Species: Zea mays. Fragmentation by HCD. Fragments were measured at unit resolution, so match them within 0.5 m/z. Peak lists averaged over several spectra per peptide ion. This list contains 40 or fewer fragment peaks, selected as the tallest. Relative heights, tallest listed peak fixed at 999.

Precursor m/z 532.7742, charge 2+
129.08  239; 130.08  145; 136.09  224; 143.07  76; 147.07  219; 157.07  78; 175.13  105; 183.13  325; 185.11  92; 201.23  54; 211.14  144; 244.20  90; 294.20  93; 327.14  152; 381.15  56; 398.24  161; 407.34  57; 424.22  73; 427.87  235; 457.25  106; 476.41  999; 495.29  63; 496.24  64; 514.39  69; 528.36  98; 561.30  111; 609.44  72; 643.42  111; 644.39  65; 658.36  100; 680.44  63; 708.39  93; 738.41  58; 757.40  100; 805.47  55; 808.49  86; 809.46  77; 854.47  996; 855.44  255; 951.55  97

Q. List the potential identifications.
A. {"LPPNDAYFK": "confident, 99%"}

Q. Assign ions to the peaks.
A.
147.07	y1
294.20	y2
457.25	y3
528.36	y4
643.42	y5
757.40	y6
854.47	y7
427.87	y7^2
951.55	y8
476.41	y8^2
211.14	b2
129.08	y1-18
183.13	a2
136.09	immonium Y
855.44	y7+i